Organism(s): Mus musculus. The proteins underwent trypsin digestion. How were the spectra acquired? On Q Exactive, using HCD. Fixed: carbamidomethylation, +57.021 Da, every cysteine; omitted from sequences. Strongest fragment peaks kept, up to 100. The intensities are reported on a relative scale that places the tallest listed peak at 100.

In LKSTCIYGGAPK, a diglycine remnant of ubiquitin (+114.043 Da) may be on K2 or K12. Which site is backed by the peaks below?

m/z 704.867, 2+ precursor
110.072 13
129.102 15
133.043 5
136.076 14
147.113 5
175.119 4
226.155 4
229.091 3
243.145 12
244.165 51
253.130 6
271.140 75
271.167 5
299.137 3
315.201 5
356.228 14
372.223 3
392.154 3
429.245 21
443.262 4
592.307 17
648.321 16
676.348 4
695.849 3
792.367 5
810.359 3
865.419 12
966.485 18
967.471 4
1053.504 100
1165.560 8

K2 accounts for y2 at 244.165, y9 at 966.485 and y10 at 1053.504, which K12 cannot do. The answer is K2, corresponding to LK(gg)STCIYGGAPK.

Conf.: high, 99%
Assigned peaks:
- 1053.504: y10
- 244.165: y2
- 429.245: y5
- 966.485: y9
- 592.307: y6
- 648.321: y11²⁺
- 129.102: y1-H2O
- 356.228: b2
- 136.076: Imm-Y
- 865.419: y8
- 1165.560: b10
- 147.113: y1
- 315.201: y3
- 133.043: Imm-C(cam)
- 226.155: y2-H2O
- 443.262: b3
- 695.849: precursor-H2O²⁺
- 372.223: y4